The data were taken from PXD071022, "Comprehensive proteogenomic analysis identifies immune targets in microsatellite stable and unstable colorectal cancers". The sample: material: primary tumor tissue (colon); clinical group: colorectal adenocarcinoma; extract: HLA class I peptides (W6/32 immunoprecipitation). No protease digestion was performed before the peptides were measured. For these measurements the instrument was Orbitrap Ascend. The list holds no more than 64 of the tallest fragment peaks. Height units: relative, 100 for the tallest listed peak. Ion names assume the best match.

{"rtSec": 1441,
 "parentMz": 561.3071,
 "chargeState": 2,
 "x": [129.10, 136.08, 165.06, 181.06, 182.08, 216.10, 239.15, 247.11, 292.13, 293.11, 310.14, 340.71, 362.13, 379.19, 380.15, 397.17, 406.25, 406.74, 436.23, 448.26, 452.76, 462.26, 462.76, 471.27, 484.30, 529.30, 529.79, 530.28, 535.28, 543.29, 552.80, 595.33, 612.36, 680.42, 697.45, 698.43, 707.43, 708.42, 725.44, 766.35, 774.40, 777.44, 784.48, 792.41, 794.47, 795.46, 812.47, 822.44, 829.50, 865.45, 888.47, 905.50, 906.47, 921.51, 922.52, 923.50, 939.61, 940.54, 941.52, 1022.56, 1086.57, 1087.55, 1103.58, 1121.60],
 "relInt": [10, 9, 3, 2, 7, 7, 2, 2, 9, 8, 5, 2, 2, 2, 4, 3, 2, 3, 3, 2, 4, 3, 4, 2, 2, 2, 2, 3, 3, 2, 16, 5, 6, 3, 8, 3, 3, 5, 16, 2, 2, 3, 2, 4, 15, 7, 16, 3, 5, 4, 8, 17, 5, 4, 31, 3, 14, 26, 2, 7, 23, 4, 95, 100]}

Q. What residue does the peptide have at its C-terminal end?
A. Tyrosine, written Y.

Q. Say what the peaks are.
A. 182.08 y(1) +Y, 310.14 y(2) +Q, 397.17 y(3) +S, 865.45 y(7), 484.30 b(4), 612.36 b(5) +Q, 725.44 b(6) +L, 812.47 b(7) +S, 406.74 b(7)++, 940.54 b(8) +Q, 292.13 y(2)-H2O, 293.11 y(2)-NH3, 380.15 y(3)-NH3, 239.15 b(2)-H2O, 595.33 b(5)-NH3, 707.43 b(6)-H2O, 708.42 b(6)-NH3, 794.47 b(7)-H2O, 922.52 b(8)-H2O, 923.50 b(8)-NH3, 462.26 b(8)-NH3++, 697.45 a(6), 784.48 a(7), 552.80 p-NH3++, 1121.60 p, 136.08 Y immonium

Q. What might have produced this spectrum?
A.
1. QKRAQLSQY (confidence 0.99)

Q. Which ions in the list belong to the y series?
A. y1, y2, y3 and y7.

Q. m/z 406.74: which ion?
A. m/z 406.74, ion b(7)++, the first 7 residues (QKRAQLS), charge 2+.

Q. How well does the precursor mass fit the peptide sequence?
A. Referenced to the computed m/z of 561.3067, the error is +0.7 ppm.